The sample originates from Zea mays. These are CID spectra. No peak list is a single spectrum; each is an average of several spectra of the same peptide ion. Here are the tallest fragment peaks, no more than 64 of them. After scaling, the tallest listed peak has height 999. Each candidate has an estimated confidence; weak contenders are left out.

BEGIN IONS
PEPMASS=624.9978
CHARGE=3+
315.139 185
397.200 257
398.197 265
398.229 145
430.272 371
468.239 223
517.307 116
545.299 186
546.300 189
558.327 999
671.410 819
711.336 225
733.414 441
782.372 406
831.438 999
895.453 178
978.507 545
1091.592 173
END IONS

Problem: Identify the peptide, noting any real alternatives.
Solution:
1. WQPVEAALFC(cam)IQAIAR (confidence 0.99)

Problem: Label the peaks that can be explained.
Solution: 315.139: b2 | 397.200: internal PVEA | 430.272: y4 | 468.239: internal PVEAA | 546.300: y9(2+) | 558.327: y5 | 671.410: y6 | 711.336: b6 | 782.372: b7 | 831.438: y7 | 895.453: b8 | 978.507: y8 | 1091.592: y9

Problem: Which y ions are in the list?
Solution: y4, y5, y6, y7, y8 and y9.

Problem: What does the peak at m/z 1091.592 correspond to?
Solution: At m/z 1091.592: y9, corresponding to the last 9 residues (LFCIQAIAR), charge 1+.

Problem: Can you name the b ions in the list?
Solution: b2, b6, b7 and b8.

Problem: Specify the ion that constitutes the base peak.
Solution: Ion: y5. m/z: 558.327. Corresponds to the last 5 residues (QAIAR), charge 1+.